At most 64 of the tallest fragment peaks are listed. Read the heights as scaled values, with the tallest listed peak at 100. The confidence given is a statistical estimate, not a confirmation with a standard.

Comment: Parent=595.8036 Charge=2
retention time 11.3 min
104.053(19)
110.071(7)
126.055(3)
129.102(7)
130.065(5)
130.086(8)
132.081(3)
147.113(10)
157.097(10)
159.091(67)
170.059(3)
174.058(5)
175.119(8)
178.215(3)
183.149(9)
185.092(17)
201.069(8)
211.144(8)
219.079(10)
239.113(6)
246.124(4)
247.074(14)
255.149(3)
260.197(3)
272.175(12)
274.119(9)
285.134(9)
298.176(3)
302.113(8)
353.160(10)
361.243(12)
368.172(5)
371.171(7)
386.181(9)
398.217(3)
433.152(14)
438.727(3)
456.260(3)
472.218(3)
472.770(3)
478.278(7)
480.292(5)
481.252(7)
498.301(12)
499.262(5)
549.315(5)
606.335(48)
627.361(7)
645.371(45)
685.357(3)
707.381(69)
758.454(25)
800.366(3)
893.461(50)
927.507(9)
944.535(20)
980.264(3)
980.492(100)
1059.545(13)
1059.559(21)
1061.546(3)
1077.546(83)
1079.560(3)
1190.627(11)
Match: MDWIFHTIK (secure, 99%)
Modifications: none; Chemical formula: C57H83N13O13S; Calculated mass: 1189.5954 Da; Precursor mass error: -2.3 ppm; Order not shown by the fragments: none
Peak assignments: 104.053 (M immonium), 110.071 (H immonium), 129.102 (y1-H2O), 130.086 (y1-NH3), 147.113 (y1), 159.091 (W immonium), 219.079 (a2), 247.074 (b2), 260.197 (y2), 361.243 (y3), 368.172 (internal-FHT-H2O), 386.181 (internal-FHT), 398.217 (internal-IFH), 433.152 (b3), 472.770 (y7 2+), 480.292 (y4-H2O), 498.301 (y4), 499.262 (internal-IFHT), 627.361 (y5-H2O), 645.371 (y5), 758.454 (y6), 927.507 (y7-NH3), 944.535 (y7), 1059.559 (y8)

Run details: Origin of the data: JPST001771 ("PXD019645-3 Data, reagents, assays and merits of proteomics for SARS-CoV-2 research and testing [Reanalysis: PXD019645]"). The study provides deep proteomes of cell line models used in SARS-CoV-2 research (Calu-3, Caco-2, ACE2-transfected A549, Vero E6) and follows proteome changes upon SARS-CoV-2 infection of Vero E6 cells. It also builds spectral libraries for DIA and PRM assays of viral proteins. The sample: material: cells. Protease used: trypsin. For these measurements the instrument was Orbitrap Fusion Lumos.